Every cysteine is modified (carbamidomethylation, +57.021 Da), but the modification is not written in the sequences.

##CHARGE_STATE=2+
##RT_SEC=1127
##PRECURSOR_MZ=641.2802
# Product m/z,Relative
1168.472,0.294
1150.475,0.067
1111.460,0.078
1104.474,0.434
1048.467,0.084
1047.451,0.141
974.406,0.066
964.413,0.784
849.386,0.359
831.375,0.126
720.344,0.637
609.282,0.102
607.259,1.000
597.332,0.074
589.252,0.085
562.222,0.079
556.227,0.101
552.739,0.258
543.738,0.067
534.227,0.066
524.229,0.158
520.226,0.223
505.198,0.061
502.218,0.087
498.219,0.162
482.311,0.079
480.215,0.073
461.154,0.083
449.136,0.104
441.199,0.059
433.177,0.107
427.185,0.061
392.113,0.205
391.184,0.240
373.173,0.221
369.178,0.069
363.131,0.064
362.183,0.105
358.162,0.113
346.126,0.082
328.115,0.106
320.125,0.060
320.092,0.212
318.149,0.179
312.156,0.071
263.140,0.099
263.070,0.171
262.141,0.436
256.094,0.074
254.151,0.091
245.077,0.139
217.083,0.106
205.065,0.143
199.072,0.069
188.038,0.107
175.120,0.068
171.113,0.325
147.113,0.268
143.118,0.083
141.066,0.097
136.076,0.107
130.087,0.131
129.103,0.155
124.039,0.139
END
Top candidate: LGM(ox)DELSEEDK
Estimated confidence: very strong
Alternative assignments: -
PTMs: oxidation on M3
Chemical formula: C51H84N12O24S
Precursor mass error: +1.3 ppm
Backbone bonds with an ion: 10 of 10
Organism: Homo sapiens
Precursor neutral mass: 1280.546 Da
Order taken from the database: none
Peak assignments: 129.103 (y1-H2O) | 130.087 (y1-NH3) | 143.118 (a2) | 147.113 (y1) | 171.113 (b2) | 199.072 (internal-SE-H2O) | 205.065 (internal-GM(ox)) | 217.083 (internal-SE) | 245.077 (internal-DE) | 254.151 (b3-CH4SO) | 262.141 (y2) | 263.070 (internal-M(ox)D) | 318.149 (b3) | 320.092 (internal-GM(ox)D) | 328.115 (internal-SEE-H2O) | 346.126 (internal-SEE) | 358.162 (internal-DEL) | 369.178 (b4-CH4SO) | 373.173 (y3-H2O) | 391.184 (y3) | 392.113 (internal-M(ox)DE) | 433.177 (b4) | 449.136 (internal-GM(ox)DE) | 461.154 (internal-SEED) | 498.219 (b5-CH4SO) | 502.218 (y4-H2O) | 505.198 (internal-M(ox)DEL) | 520.226 (y4) | 524.229 (y9-CH4SO 2+) | 534.227 (a5) | 556.227 (y9 2+) | 562.222 (b5) | 589.252 (y5-H2O) | 607.259 (y5) | 609.282 (p-CH4SO 2+) | 720.344 (y6) | 831.375 (y7-H2O) | 849.386 (y7) | 964.413 (y8) | 1047.451 (y9-CH4SO) | 1104.474 (y10-CH4SO) | 1111.460 (y9) | 1168.472 (y10)

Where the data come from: Sample organism: Homo sapiens. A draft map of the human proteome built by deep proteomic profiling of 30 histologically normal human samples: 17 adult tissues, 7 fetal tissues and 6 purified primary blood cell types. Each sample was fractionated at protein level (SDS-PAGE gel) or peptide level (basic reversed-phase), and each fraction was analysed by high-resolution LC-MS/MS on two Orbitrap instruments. Conditions of this sample: clinical group: histologically normal; time: adult; material: monocytes; extract: basic reversed-phase peptide fractionation; method: basic reversed-phase fractionation, LTQ Orbitrap Elite; fraction: 12. Spectra were acquired by HCD fragmentation.